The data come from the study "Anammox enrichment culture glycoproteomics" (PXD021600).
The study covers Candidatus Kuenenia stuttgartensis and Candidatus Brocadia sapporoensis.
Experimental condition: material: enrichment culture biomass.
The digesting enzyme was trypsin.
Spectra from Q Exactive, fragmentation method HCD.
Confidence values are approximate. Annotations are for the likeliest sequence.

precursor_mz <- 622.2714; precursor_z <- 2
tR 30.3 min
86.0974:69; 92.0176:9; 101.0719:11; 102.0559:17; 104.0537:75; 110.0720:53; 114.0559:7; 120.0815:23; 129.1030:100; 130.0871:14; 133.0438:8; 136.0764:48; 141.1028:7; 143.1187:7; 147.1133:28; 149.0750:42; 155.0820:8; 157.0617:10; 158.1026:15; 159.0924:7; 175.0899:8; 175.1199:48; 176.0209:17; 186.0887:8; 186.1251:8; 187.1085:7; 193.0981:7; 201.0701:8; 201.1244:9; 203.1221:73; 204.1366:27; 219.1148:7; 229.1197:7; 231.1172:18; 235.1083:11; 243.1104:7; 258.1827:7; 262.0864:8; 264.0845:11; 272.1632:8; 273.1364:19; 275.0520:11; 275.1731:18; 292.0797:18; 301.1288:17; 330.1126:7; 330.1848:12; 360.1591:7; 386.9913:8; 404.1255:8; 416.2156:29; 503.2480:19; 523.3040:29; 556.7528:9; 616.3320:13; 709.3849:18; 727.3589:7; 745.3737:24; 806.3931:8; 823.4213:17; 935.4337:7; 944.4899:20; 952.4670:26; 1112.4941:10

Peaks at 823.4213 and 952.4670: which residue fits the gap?
A gap of 129.0457 fits glutamate (E), residue mass 129.0426.

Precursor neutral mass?
Neutral mass: 1242.528 Da; formula: (m/z − 1.00728) × 2.

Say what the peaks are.
175.1199 y(1), 523.3040 y(4), 709.3849 y(5), 823.4213 y(6), 952.4670 y(7), 1112.4941 y(8), 556.7528 y(8)^2, 292.0797 b(2), 806.3931 y(6)-17, 935.4337 y(7)-17, 264.0845 a(2), 404.1255 C[Carbamidomethyl]EN internal, 102.0559 imm. E, 104.0537 imm. M, 133.0438 imm. C(cam), 136.0764 imm. Y, 159.0924 imm. W

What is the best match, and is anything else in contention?
MC[Carbamidomethyl]ENWGYKR [0.99]

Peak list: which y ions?
y1, y4, y5, y6, y7 and y8.

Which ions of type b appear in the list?
b2.

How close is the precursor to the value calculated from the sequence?
Computed m/z 622.2710, giving +0.7 ppm error.